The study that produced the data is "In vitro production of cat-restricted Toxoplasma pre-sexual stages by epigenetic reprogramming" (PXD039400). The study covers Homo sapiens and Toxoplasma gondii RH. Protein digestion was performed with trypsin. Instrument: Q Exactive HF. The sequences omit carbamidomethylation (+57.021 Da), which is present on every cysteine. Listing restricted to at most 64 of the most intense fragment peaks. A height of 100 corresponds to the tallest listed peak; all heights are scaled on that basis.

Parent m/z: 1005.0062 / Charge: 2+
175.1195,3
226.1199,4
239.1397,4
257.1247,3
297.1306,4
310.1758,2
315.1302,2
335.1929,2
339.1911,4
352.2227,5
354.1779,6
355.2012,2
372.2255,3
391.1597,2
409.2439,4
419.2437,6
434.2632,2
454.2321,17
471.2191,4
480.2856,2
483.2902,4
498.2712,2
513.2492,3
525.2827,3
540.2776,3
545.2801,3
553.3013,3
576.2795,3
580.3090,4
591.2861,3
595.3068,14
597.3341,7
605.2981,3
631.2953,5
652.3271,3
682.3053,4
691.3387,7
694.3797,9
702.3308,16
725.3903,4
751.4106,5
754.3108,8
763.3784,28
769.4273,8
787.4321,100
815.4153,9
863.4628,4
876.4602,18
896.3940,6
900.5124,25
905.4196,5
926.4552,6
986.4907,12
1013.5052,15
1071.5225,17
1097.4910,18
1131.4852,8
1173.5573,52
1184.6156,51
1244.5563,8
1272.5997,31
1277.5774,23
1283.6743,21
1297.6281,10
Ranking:
- AGVQDFYDNVIPQQVSTK (strong)
Modifications: none | Calculated monoisotopic mass: 2007.9902 Da | Precursor error: +3.8 ppm | Intensity explained: 23% | Protein: EF hand domain-containing protein (BN1205_037670, B6KT39) | Location: 2679-2696 | Organism: Toxoplasma gondii | Residues the ladder does not order: A1-D5, F6-D8, N9-V10, P12-Q14, S16-K18
Interpreted peaks:
787.43  y7
900.51  y8
769.43  y7-H2O
896.39  b8
354.18  int(PQQ)
471.22  b5
540.28  int(PQQVS)
335.19  y3
391.16  int(QDF)
434.26  y4